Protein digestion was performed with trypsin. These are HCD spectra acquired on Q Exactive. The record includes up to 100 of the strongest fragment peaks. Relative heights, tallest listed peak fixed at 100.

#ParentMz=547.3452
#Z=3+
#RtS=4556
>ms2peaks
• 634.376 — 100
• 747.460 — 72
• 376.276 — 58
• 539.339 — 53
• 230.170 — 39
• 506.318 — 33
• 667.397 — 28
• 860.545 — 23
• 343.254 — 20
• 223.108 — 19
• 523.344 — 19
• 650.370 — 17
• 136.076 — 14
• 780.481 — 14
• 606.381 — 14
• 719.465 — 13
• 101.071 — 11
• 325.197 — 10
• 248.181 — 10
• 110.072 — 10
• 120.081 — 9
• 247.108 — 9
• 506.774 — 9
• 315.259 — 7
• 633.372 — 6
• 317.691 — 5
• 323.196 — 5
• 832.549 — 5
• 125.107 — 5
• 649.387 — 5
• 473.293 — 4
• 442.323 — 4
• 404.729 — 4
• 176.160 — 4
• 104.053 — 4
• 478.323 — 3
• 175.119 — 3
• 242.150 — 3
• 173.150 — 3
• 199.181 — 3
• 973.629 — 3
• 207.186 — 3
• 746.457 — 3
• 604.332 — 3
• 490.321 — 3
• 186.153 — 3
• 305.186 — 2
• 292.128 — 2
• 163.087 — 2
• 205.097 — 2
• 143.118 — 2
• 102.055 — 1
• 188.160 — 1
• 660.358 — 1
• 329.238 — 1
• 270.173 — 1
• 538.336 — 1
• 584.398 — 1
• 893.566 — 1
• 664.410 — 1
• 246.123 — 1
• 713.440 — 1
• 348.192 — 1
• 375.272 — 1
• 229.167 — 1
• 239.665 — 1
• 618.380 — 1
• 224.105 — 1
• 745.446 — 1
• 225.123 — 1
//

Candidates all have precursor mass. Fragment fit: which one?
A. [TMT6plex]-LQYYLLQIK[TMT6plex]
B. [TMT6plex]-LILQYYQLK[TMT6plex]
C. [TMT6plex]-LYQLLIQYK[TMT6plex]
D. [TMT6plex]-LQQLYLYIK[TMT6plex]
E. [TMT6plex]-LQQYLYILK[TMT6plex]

C fits best. Matching the b and y ions to the spectrum gives 4 for A, 5 for B, 13 for C, 3 for D and 3 for E.

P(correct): 99%
Ions assigned:
101.071	immonium Q
136.076	immonium Y
230.170	whole tag
242.150	int. QL
270.173	y2++
292.128	int. YQ
315.259	a1
343.254	b1
376.276	y1
478.323	a2
506.318	b2
539.339	y2
606.381	a3
634.376	b3
649.387	y8++
650.370	y3-NH3
667.397	y3
719.465	a4
747.460	b4
780.481	y4
832.549	a5
860.545	b5
893.566	y5
973.629	b6